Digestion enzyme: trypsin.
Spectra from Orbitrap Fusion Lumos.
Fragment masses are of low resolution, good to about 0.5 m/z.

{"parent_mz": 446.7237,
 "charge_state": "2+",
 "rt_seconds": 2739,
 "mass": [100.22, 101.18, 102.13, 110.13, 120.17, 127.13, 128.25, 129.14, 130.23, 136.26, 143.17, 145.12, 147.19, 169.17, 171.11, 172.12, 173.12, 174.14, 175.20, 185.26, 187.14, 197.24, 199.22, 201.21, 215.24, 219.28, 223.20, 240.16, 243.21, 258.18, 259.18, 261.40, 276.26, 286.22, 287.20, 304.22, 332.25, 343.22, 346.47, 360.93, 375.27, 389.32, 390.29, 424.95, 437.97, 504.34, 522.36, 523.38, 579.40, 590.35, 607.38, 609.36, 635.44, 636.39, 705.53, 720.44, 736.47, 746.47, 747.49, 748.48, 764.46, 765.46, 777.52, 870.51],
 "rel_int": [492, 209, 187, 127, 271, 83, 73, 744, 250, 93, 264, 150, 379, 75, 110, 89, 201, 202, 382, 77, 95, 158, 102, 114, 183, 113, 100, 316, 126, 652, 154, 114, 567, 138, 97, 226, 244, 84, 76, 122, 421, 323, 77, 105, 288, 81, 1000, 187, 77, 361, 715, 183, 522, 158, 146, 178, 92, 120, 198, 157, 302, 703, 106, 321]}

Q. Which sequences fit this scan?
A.
1. DGIW(+31.99)IEK | 90%

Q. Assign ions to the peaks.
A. y1 (147.19); y2 (276.26); y3 (389.32); y4 (607.38); y4^2+ (304.22); y5 (720.44); y5^2+ (360.93); y6 (777.52); b2 (173.12); b3 (286.22); b4 (504.34); b6 (746.47); y1-H2O (129.14); a2 (145.12); a3 (258.18); prec-H2O^2+ (437.97); y3 isotope (390.29)

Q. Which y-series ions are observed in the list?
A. y1, y2, y3, y4, y5 and y6.

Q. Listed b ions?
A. b2, b3, b4 and b6.

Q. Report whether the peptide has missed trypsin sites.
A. None present.